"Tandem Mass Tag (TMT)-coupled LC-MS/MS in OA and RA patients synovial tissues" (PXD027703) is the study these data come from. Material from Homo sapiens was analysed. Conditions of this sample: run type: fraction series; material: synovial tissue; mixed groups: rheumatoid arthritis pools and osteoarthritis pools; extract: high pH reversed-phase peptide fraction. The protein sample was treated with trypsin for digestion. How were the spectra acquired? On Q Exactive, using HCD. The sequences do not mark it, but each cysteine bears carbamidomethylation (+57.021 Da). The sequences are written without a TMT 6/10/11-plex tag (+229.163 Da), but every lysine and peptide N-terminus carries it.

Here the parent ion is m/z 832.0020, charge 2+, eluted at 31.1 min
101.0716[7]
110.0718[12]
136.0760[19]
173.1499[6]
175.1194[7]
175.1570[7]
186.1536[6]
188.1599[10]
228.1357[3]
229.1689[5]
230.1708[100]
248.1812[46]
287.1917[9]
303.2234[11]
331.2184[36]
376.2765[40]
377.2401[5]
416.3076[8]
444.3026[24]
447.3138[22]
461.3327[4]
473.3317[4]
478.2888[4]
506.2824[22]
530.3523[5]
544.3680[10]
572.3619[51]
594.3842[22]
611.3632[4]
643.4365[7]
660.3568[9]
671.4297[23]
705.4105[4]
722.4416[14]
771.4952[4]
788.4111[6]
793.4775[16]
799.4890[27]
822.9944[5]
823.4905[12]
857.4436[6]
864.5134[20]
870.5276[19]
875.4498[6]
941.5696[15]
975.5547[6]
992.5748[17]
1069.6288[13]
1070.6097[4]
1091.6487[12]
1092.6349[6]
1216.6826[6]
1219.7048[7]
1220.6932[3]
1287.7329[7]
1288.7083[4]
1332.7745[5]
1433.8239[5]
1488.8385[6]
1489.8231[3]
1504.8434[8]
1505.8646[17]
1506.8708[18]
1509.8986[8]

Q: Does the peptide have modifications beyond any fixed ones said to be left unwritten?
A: No, none to report.

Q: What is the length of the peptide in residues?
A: Peptide length = 11 residues.

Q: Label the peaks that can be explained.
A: y1 (376.2765), y2 (447.3138), y3 (594.3842), y4 (722.4416), y5 (793.4775), y6 (864.5134), y7 (992.5748), y8 (1091.6487), y9 (1219.7048), y10 (1332.7745), b1 (331.2184), b2 (444.3026), b3 (572.3619), b4 (671.4297), b5 (799.4890), b6 (870.5276), b7 (941.5696), b8 (1069.6288), b9 (1216.6826), b10 (1287.7329), y4-17 (705.4105), y7-17 (975.5547), a1 (303.2234), a2 (416.3076), a3 (544.3680), a4 (643.4365), a5 (771.4952), precursor-18(2+) (822.9944), precursor-17(2+) (823.4905), int(QV) (228.1357), imm Q (101.0716), cleaved tag (230.1708)

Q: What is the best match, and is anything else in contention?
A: TLQVQAAQFAK
Assignment confidence: 99%

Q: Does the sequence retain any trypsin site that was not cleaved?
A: No missed sites.

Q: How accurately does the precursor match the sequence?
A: The expected m/z is 832.0008, making the error +1.4 ppm.

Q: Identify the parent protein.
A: Biogenesis of lysosome-related organelles complex 1 subunit 1 (BLOC1S1, P78537), residues 90 to 100.